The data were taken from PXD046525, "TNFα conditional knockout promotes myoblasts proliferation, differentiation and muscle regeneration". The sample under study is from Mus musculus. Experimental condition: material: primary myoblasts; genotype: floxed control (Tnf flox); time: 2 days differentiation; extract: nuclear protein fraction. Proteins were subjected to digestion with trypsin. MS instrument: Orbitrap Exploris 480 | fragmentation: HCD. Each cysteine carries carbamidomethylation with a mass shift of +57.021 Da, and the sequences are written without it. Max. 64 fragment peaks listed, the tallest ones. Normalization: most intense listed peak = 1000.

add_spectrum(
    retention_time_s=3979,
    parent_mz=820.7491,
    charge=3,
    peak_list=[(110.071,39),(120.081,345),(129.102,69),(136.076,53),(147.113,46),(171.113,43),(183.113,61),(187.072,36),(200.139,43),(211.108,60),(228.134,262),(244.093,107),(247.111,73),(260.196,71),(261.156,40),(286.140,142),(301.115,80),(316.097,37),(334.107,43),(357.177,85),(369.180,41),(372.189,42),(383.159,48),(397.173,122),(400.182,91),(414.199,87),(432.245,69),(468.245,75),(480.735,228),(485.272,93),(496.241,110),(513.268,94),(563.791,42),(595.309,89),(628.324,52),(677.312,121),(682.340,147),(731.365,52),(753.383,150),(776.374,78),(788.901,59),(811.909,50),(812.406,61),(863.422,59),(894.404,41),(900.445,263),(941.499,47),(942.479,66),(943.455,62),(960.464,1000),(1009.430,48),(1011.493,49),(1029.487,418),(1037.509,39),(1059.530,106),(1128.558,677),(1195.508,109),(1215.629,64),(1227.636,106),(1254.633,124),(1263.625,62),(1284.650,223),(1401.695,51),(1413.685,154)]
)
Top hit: VADLSSTGPIQGAGFVPSVGTEENK [confident]
Matched intensity: 36%; Cleavages seen: 12 of 24; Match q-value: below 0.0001; From protein: Microtubule-associated protein (Map4, A0A0G2JFH2); Location: 648-672; Taxon: Mus musculus
Explained peaks: 120.081 is imm. F; 129.102 is y1-H2O; 147.113 is y1; 171.113 is b2; 261.156 is y2; 286.140 is b3; 372.189 is y3-H2O; 468.245 is b5-H2O; 480.735 is y9(2+); 677.312 is y6; 731.365 is b8; 776.374 is y7; 941.499 is b10; 960.464 is y9; 1059.530 is y10; 1254.633 is b14; 1263.625 is y12; 1401.695 is b15
Further peaks fit a co-eluting peptide: LNEGVVEFASYGDLK (2+, m/z 820.92): 228.134 is b2; 260.196 is y2; 357.177 is b3; 414.199 is b4; 432.245 is y4; 513.268 is b5; 595.309 is y5; 682.340 is y6; 753.383 is y7; 900.445 is y8; 1029.487 is y9; 1128.558 is y10; 1284.650 is y12; 1413.685 is y13